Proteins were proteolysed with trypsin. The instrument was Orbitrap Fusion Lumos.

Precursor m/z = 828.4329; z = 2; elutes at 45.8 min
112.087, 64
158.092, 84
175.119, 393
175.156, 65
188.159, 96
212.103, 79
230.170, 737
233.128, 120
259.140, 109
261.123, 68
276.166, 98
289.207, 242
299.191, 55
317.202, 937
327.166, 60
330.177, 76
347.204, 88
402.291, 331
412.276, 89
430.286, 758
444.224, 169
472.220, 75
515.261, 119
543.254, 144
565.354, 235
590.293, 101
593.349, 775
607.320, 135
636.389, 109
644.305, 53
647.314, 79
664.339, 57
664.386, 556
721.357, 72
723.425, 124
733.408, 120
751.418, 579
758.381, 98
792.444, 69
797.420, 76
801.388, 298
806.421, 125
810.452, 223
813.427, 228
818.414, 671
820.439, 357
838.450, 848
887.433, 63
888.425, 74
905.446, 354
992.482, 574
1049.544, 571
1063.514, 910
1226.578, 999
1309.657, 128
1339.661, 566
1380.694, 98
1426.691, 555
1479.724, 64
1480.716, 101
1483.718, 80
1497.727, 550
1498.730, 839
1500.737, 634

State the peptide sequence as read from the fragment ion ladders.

The precursor's neutral mass is 1654.851 Da, given m/z 828.4329 and charge 2+.

y ions in order from the C-terminus, measured from water plus a proton (19.018):
y1 175.119: +156.101 = R
y2 276.166: +101.047 = T
y3 347.204: +71.038 = A
y5 607.320: +260.116 = a gap consistent with L/I + M(+15.99), or P + Y
y6 664.339: +57.019 = G
y7 721.357: +57.018 = G
y8 818.414: +97.057 = P
y9 905.446: +87.032 = S
y10 992.482: +87.036 = S
y11 1063.514: +71.032 = A
y12 1226.578: +163.064 = Y
y13 1339.661: +113.083 = L/I
Between the last y ion and the whole peptide (MH+): 316.20 = S with the terminal +229.16

b ladder (N-terminus first), start = proton (1.007):
b1 317.202: +316.195 = S with the terminal +229.16
b2 430.286: +113.084 = L/I
b3 593.349: +163.063 = Y
b4 664.386: +71.037 = A
b5 751.418: +87.032 = S
b6 838.450: +87.032 = S
b ion 1049.544: +211.094 = a gap consistent with N + P
b ion 1309.657: +260.113 = a gap consistent with L/I + M(+15.99), or P + Y
b ion 1380.694: +71.037 = A
Gap between the last b ion and the whole peptide (MH+, less water): 257.15 = a gap consistent with R + T

Together the steps give (+229.16)-SLYASSPGG[gap 260.113]ATR, with each open stretch written as its mass. Each L may be isoleucine.

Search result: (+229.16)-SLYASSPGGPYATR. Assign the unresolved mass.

- PY: calculated 260.116, observed 260.113
Whole peptide: calculated 1654.852 Da, measured 1654.851.

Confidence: 99%
Ion assignments: 1226.578 = y12, 317.202 = b1, 1063.514 = y11, 838.450 = b6, 593.349 = b3, 430.286 = b2, 230.170 = intact tag, 818.414 = y8, 751.418 = b5, 992.482 = y10, 1049.544 = b9, 1339.661 = y13, 664.386 = b4, 175.119 = y1, 820.439 = b6-18, 905.446 = y9, 402.291 = a2, 801.388 = y8-17, 289.207 = a1, 565.354 = a3, 810.452 = a6, 444.224 = y9-18^2+, 543.254 = internal PGGPYA, 607.320 = y5, 1309.657 = b11, 723.425 = a5, 733.408 = b5-18, 233.128 = internal PY-28, 259.140 = y2-17, 636.389 = a4, 590.293 = y5-17, 1380.694 = b12, 276.166 = y2, 412.276 = b2-18, 347.204 = y3, 158.092 = y1-17, 647.314 = y6-17, 212.103 = internal PGG, 330.177 = y3-17, 472.220 = internal PGGPY, 888.425 = y9-17, 721.357 = y7, 261.123 = internal PY, 112.087 = imm R-17, 887.433 = y9-18, 664.339 = y6